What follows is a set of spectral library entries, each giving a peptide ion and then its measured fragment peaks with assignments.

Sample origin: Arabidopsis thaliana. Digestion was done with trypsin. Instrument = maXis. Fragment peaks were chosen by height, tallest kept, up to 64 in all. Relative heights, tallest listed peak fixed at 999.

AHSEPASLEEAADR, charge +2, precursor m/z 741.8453
209.103  173 b2; 214.119  79; 225.099  65 int HS; 232.141  57; 278.124  45 b3-18; 281.050  60
284.201  76; 296.135  317 b3; 313.129  71; 354.142  136 int HSE; 364.129  146; 392.213  136
397.178  122; 407.168  201 b4-18; 411.691  53; 423.179  48; 425.178  330 b4; 432.221  66 y4
452.226  88; 534.253  57; 577.244  50; 594.264  60; 594.789  42; 596.255  66
620.319  66; 628.781  66; 657.839  67; 679.325  91; 682.247  58; 686.325  49
690.303  91 y6; 695.312  116; 697.832  60; 699.834  92; 702.825  64; 706.328  141 y13^2+
709.362  140; 717.333  69; 723.823  220; 725.337  68; 730.371  64; 730.860  79
732.840  182 precursor-18^2+; 739.316  65; 739.354  60; 744.329  86; 744.354  60; 782.348  53
803.363  55; 803.395  80 y7; 809.372  42; 855.432  44; 872.461  63; 890.419  72 y8
904.469  302; 942.379  68; 983.521  44; 1017.526  161; 1043.424  115; 1058.508  999 y10
1187.553  249 y11; 1258.515  120; 1274.582  778 y12; 1317.631  76
Posterior probability: 99%

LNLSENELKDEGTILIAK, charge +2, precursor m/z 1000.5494
228.133  60 b2; 243.108  50; 331.233  125 y3; 387.151  65; 444.315  127 y4; 573.287  60
601.284  58; 632.272  89; 671.845  53; 715.471  88 y7; 722.849  123; 738.342  71
769.894  56 b14-18^2+; 770.395  113; 778.894  204 b14^2+; 783.361  108 b7-17; 800.372  61 b7; 805.404  56
835.437  138 b15^2+; 835.932  169 b15^2+ iso1; 844.509  90 y8; 874.372  59; 878.230  49; 878.435  156
892.478  92; 896.435  148 b8-17; 924.451  56; 937.506  55; 949.986  54; 959.545  127 y9
992.037  357 precursor-17^2+; 998.004  307; 998.496  999; 998.549  181; 1004.505  89; 1087.637  368 y10
1091.539  111; 1107.071  86; 1116.382  52; 1156.579  62 b10; 1157.593  109; 1200.719  89 y11
1285.629  48 b11; 1444.721  65; 1556.802  74 b14; 1557.785  121; 1782.904  71; 1782.946  196 b16
Posterior probability: 99%